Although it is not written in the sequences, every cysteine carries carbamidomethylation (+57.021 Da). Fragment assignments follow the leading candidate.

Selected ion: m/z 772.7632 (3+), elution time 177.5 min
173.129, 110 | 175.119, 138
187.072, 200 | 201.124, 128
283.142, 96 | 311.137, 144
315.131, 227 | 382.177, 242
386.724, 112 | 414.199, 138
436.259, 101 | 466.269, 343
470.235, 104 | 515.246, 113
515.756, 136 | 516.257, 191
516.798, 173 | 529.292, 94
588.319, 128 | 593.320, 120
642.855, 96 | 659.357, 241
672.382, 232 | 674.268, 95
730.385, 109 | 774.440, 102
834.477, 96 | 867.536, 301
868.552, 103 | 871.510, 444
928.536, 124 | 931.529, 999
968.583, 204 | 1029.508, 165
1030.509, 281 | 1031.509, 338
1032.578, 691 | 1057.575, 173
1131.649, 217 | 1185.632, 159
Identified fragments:
y7	834.477
y8	931.529
y8²⁺	466.269
y9	1032.578
y9²⁺	516.798
y10	1131.649
b5	588.319
b6	659.357
b7²⁺	386.724
b8	871.510
b8²⁺	436.259
b9	928.536
b10	1057.575
b10²⁺	529.292
b11	1185.632
b11²⁺	593.320
b12²⁺	642.855
y8-CH4SO	867.536
y9-CH4SO	968.583
int VT-CO	173.129
int GE	187.072
int VT	201.124
int GEQ	315.131
int VGEQ	414.199
Peptide: KM(ox)ALQALVGEQVTPSM(ox)LNLLK
How sure: 0.99
PTMs: oxidation on M2 and oxidation on M16
Chemical formula: C101H178N26O31S2
Error: +3.7 ppm
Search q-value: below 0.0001

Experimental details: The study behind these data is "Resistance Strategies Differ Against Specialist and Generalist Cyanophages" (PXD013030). Recorded for this sample: organism: Synechococcus; treatment: cyanophage infection. Proteins were proteolysed with trypsin. The peptide ions were fragmented by HCD; the mass spectrometer was Q Exactive.